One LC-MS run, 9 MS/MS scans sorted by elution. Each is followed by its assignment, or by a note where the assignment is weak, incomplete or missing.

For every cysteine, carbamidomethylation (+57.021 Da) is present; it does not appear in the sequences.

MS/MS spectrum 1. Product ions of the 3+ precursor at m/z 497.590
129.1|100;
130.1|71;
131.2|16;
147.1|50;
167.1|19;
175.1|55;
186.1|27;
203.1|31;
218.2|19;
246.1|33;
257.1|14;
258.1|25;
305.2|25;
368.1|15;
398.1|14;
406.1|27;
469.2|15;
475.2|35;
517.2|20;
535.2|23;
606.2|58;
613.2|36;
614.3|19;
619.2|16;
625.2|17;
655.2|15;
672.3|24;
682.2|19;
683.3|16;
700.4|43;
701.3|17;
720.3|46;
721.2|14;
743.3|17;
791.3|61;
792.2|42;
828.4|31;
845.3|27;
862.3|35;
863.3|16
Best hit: (carb)-LREGNSAGKETSAK
Confidence: moderate
Observed mass: 1489.748 Da
Ions assigned: a1 or y1-H2O = 129.1; y8 = 791.3; y1 = 147.1; y7 = 720.3; b6 = 700.4; b5 = 613.2; b8 = 828.4; y4 = 406.1; y3 = 305.2; a6 = 672.3; y5 = 535.2; y5-H2O = 517.2; b6-H2O = 682.2; b5 isotope = 614.3; y2 = 218.2; b6 isotope = 701.3; y7 isotope = 721.2

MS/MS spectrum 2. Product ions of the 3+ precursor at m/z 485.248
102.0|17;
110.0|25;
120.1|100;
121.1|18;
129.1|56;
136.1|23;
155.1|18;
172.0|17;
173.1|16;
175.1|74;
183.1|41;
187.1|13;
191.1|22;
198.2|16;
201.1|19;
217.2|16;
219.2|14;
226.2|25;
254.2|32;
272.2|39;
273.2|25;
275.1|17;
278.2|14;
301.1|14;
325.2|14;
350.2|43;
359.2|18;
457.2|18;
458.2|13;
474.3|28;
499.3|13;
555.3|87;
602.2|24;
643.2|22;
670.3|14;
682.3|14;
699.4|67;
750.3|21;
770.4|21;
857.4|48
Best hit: NRAN(deam)GELFYGRR
Confidence: high
Lower-ranked matches: N(deam)RANGELFYGRR [very low]
Too few site-determining ions to place the modification firmly.
Modifications: deamidation on N4 | Backbone bonds with an ion: 4 of 11 | Protein's organism: Escherichia coli | Observed mass: 1452.722 Da
Ions assigned for the leading candidate: Imm-F = 120.1; y1 = 175.1; b2-NH3 = 254.2; Imm-Y = 136.1; b6 = 643.2; b4 = 457.2; b3-NH3 = 325.2; y11 2+ = 670.3; y8 2+ = 499.3

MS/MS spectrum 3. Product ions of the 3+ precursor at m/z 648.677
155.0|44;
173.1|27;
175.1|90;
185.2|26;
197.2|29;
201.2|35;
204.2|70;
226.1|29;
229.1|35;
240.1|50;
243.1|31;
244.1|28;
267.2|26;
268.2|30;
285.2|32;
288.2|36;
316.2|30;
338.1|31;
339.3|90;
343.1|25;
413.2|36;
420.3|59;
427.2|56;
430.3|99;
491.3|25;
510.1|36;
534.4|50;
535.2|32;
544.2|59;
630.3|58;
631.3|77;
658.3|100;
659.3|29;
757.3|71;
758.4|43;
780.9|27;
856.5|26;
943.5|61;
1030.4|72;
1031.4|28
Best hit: (carb)-KIVTEGDKSSVVNNPTGR
Confidence: high
Modifications: carbamylation on the N-terminus | Backbone bonds with an ion: 11 of 17 | Protein's organism: Escherichia coli | Observed mass: 1943.009 Da
Ions assigned: y6 = 658.3; y4 = 430.3; y1 = 175.1; y10 = 1030.4; y7 = 757.3; y9 = 943.5; y5 = 544.2; y7 isotope = 758.4; b2 = 285.2; b4 2+ = 243.1; y3-NH3 = 316.2; y6 isotope = 659.3; y10 isotope = 1031.4; y15 2+ = 780.9; b2-H2O = 267.2; y8 = 856.5

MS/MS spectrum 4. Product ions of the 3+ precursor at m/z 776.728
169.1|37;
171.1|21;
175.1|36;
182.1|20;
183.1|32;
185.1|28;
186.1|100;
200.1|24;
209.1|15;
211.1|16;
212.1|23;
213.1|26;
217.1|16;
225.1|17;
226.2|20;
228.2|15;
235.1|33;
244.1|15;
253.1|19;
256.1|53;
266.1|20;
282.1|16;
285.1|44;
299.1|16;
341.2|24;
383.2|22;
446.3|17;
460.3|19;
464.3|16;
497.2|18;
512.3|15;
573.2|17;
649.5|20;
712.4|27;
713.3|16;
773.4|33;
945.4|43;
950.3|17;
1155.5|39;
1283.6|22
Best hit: PNKAGTHDSHGAPLGDAEIALTR
Confidence: very high
Modifications: none | Backbone bonds with an ion: 11 of 22 | Protein's organism: Escherichia coli | Observed mass: 2327.162 Da
Ions assigned: b6 2+ = 285.1; y9 = 945.4; y11 = 1155.5; y1 = 175.1; y7 = 773.4; b5 2+ = 235.1; b2 = 212.1; a4 = 383.2; y13 = 1283.6; b3 2+ = 171.1; y4 = 460.3; y5 = 573.2

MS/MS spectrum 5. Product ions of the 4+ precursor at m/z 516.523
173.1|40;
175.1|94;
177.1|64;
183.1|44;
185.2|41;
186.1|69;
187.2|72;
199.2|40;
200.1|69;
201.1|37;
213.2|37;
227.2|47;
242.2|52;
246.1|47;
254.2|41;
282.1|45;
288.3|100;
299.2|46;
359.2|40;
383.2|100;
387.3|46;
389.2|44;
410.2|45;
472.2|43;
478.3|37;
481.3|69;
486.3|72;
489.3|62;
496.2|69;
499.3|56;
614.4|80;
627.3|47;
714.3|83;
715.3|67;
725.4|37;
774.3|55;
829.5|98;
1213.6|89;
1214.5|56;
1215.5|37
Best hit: none found
Observed mass: 2062.063 Da

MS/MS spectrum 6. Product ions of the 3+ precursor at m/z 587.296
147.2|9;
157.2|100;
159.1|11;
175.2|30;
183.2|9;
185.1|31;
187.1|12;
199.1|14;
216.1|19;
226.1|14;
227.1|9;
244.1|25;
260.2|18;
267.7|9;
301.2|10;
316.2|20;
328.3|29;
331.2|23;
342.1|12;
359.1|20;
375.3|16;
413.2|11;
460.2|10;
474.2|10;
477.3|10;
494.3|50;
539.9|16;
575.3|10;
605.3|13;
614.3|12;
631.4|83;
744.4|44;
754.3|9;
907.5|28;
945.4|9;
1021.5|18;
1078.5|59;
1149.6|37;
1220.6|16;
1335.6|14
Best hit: HDSHGAPLGDAEIALTR
Confidence: high
Modifications: none | Backbone bonds with an ion: 8 of 16 | Protein's organism: Escherichia coli | Observed mass: 1758.866 Da
Ions assigned: y1-H2O = 157.2; b10 2+ = 494.3; y1 = 175.2; b6 = 605.3; y12 2+ = 614.3; b4 = 477.3; y4 = 460.2; b5 2+ = 267.7; y15 2+ = 754.3; y9 = 945.4

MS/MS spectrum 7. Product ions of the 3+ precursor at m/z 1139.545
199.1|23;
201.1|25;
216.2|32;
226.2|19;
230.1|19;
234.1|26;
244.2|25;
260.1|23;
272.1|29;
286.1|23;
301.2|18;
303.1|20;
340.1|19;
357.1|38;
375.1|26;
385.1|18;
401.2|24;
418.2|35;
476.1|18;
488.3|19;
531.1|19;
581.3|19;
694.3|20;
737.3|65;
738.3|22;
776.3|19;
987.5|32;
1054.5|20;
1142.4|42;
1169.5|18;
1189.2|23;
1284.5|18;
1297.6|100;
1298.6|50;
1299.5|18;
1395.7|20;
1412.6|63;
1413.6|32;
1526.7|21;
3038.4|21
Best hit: no confident match
Observed mass: 3415.613 Da

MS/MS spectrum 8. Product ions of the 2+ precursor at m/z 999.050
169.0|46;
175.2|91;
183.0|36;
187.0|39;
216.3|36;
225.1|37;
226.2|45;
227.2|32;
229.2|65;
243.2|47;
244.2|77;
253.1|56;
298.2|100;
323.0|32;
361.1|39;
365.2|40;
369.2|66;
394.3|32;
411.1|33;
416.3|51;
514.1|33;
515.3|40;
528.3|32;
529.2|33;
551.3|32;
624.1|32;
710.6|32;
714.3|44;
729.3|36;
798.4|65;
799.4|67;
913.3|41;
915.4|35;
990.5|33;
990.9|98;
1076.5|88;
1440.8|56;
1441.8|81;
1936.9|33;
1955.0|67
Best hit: (carb)-KAPAEPQRYDAVLVAIGR
Confidence: high
Modifications: carbamylation on the N-terminus | Backbone bonds with an ion: 9 of 17 | Protein's organism: Escherichia coli | Observed mass: 1996.085 Da
Ions assigned: prec-NH3 2+ = 990.9; y1 = 175.2; y10 = 1076.5; y8 = 798.4; y4 = 416.3; b2 = 243.2; y9 = 913.3; y5 = 515.3; b2-H2O = 225.1; y13 2+ = 729.3; b4 = 411.1; b3-NH3 = 323.0

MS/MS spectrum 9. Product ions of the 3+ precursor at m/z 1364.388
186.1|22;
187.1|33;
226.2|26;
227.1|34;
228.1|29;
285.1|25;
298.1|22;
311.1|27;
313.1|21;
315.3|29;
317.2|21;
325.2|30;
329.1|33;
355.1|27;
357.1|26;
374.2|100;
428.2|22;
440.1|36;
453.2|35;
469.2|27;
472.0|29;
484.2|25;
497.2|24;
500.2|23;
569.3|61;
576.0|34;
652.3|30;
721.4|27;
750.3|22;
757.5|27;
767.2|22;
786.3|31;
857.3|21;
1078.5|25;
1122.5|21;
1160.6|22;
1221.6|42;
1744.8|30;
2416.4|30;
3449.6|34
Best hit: SIRPDIIVNAAAHTAVDKAESEPEFAQLINATSVEAIAK via the M+1 peak
Confidence: low
Observed mass: 4090.142 Da (M+1 peak)
Ions assigned: b5 = 569.3; b12 = 1221.6; b11 2+ = 576.0; a3 = 329.1; b17 = 1744.8; b3 = 357.1; b5 2+ = 285.1; y3-H2O = 313.1; a11 = 1122.5

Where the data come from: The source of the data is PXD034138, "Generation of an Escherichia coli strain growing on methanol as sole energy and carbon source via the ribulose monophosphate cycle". The sample was sourced from Escherichia coli. Conditions of this sample: material: cells. Protease: trypsin. Recorded on Orbitrap Fusion Lumos. Expect fragment mass errors of up to 0.5 m/z.